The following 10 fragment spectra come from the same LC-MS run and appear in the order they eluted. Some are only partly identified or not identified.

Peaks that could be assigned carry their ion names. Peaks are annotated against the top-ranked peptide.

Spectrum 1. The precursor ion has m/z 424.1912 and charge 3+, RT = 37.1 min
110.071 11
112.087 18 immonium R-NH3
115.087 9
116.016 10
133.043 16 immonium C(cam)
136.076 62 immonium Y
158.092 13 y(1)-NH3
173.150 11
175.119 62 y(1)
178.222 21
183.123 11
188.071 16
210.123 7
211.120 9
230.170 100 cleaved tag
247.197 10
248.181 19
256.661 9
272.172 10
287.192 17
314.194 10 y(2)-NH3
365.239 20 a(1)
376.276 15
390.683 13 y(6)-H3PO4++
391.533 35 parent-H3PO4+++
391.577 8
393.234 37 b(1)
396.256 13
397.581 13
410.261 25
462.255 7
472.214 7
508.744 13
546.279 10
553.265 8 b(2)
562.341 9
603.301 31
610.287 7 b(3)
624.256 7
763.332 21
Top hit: [TMT6plex]-YC[Carbamidomethyl]GS[Phospho]YRR
How sure: good, 95%
Precursor mass error: -0.8 ppm; Bonds covered: 4 of 6; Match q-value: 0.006

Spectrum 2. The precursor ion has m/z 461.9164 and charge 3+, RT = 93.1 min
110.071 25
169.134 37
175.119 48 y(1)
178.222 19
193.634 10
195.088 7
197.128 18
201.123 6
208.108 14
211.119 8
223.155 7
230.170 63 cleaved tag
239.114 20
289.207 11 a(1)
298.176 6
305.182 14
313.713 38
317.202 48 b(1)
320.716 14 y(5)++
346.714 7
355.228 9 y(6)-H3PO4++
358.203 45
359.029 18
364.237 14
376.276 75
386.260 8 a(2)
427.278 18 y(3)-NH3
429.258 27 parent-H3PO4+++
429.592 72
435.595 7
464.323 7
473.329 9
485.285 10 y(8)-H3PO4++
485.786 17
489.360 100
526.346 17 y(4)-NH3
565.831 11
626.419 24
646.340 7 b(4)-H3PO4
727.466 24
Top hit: [TMT6plex]-SPYS[Phospho]PVLRR
How sure: firm, 98%
Precursor mass error: -0.1 ppm; Bonds covered: 3 of 8

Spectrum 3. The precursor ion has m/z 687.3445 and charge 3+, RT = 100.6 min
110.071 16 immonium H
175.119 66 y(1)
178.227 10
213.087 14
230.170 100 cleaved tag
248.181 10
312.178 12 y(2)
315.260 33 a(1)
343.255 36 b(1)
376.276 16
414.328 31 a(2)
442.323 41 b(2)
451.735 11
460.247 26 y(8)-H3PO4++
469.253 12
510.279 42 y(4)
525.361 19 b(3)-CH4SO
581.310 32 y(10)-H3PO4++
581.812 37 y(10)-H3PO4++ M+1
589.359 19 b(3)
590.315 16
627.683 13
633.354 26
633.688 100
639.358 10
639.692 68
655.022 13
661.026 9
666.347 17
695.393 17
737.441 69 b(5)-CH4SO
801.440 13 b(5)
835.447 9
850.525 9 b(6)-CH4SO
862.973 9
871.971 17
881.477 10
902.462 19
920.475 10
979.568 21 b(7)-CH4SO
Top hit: [TMT6plex]-IVM[Oxidation]PDLEPSRS[Phospho]PTHR
How sure: good, 90%
Not ruled out: [TMT6plex]-IVM[Oxidation]PDLEPS[Phospho]RSPTHR, speculative, 10%
The fragments leave the site open.
Precursor mass error: -0.4 ppm; Bonds covered: 7 of 14

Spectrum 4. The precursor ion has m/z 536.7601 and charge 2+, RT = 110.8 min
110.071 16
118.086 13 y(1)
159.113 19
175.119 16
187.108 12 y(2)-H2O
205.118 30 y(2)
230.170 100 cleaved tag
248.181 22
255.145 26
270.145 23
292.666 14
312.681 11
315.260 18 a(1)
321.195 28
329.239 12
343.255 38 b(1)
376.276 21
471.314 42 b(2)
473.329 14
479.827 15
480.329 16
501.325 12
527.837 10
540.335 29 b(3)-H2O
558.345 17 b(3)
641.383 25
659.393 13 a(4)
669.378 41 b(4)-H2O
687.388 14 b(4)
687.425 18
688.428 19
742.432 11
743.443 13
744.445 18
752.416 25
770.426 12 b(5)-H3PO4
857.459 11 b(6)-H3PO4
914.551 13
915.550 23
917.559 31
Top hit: [TMT6plex]-LQSET[Phospho]SV
How sure: tentative, 60%
Not ruled out: [TMT6plex]-LQSETS[Phospho]V, speculative, 35%
The fragments leave the site open.

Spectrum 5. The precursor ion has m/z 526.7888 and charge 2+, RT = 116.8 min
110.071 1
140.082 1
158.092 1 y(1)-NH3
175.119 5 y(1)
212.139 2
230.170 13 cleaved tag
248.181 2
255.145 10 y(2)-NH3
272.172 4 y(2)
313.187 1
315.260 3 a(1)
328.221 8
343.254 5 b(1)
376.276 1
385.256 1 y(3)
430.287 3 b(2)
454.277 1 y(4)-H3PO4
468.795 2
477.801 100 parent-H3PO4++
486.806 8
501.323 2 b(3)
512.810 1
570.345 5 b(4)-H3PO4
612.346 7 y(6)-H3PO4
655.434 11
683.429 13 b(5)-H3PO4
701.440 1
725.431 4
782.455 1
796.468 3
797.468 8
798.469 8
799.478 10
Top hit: [TMT6plex]-ISAS[Phospho]LPR
How sure: firm, 99%
Precursor mass error: +0.0 ppm; Bonds covered: 6 of 6; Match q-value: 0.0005

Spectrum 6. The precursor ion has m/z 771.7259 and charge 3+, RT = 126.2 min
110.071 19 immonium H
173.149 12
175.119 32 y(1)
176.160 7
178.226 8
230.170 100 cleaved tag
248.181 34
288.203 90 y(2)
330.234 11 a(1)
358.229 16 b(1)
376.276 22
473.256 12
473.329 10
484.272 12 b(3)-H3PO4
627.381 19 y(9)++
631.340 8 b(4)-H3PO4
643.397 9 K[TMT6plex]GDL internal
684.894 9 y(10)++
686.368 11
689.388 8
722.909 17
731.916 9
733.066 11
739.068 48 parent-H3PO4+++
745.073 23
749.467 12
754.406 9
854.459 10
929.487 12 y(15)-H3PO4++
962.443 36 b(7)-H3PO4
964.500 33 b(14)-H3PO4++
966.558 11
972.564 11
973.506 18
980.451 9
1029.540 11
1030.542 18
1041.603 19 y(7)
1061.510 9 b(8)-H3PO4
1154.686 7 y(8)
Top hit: [TMT6plex]-QGS[Phospho]FSEDVISHK[TMT6plex]GDLR
How sure: fair, 75%
Not ruled out: [TMT6plex]-QGSFS[Phospho]EDVISHK[TMT6plex]GDLR, speculative, 20%
The fragments leave the site open.

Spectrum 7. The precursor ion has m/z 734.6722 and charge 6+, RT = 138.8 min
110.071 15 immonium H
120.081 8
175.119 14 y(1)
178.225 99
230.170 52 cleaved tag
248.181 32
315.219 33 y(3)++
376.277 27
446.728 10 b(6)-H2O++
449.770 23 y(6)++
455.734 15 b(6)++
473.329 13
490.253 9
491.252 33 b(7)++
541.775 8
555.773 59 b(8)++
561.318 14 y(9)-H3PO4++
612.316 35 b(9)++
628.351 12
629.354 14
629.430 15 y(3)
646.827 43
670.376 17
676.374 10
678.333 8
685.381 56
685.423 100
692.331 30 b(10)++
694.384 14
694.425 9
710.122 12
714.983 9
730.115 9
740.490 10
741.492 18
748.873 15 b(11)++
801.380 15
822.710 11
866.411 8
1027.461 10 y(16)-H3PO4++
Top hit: [TMT6plex]-QQEHSAAELC[Carbamidomethyl]LLETPSDITC[Carbamidomethyl]HM[Oxidation]EEEPGS[Phospho]PGDPK[TMT6plex]R
How sure: good, 85%
Precursor mass error: -1.4 ppm; Bonds covered: 9 of 33

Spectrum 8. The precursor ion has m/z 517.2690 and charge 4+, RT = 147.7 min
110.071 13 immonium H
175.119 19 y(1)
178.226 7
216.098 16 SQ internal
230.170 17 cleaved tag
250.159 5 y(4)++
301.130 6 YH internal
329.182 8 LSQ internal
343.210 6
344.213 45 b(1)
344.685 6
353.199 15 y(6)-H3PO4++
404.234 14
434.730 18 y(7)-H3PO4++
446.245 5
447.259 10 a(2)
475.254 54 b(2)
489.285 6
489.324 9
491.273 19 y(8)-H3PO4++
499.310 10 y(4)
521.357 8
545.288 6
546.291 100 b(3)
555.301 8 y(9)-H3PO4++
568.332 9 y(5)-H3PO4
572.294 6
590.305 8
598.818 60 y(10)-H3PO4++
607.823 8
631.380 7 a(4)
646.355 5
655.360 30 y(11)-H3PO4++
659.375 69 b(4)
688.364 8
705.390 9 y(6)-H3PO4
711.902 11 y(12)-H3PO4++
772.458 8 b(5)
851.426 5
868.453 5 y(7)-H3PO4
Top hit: [TMT6plex]-NMALLSQLYHS[Phospho]PARR
How sure: firm, 99%
Precursor mass error: -1.3 ppm; Bonds covered: 7 of 14; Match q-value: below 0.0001

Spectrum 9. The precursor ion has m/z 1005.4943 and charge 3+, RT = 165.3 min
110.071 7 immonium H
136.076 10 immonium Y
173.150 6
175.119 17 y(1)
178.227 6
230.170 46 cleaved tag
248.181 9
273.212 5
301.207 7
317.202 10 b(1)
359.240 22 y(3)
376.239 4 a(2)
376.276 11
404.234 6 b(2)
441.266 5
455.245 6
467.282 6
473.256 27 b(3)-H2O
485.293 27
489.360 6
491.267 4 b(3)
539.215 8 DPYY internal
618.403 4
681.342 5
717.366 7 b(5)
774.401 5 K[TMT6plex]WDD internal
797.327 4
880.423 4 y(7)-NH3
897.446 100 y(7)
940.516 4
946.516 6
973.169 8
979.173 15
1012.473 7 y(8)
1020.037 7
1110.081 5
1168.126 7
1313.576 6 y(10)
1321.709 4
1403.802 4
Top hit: [TMT6plex]-SSSPEPVT[Phospho]HLK[TMT6plex]WDDPYYDIAR
How sure: fair, 80%
Not ruled out: [TMT6plex]-SSS[Phospho]PEPVTHLK[TMT6plex]WDDPYYDIAR, speculative, 10%
The fragments leave the site open.

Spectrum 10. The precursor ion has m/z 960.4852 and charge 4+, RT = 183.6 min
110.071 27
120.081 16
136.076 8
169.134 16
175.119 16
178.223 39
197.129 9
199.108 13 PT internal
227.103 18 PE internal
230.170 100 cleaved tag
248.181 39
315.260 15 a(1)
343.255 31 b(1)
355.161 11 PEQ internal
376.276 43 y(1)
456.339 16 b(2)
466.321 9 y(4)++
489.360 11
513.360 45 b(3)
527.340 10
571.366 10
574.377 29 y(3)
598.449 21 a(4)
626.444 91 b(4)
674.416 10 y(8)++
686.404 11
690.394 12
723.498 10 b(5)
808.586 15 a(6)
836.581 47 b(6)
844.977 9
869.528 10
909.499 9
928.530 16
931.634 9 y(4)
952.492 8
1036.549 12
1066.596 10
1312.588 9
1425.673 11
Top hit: [TMT6plex]-LLGLPLPEQGDQDGS[Phospho]QEEEM[Oxidation]SSLEK[TMT6plex]PTK[TMT6plex]
How sure: tentative, 60%
Not ruled out: [TMT6plex]-LLGLPLPEQGDQDGSQEEEM[Oxidation]S[Phospho]SLEK[TMT6plex]PTK[TMT6plex], speculative, 15%; [TMT6plex]-LLGLPLPEQGDQDGSQEEEM[Oxidation]SS[Phospho]LEK[TMT6plex]PTK[TMT6plex], speculative, 10%
The fragments leave the site open.

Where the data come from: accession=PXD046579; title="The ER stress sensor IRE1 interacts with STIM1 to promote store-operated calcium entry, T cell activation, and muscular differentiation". The sample is from Mus musculus. Sample conditions: strain: mouse embryonic fibroblasts; material: cells; medium: 25 mM glucose medium; extract: Fe-NTA phosphopeptide enrichment; mixed genotypes: IRE1 knockout and IRE1 knockout with IRE1-HA re-expression. Cleaved with trypsin. The fragmentation method was HCD, and the measurements were made on Orbitrap Fusion Lumos.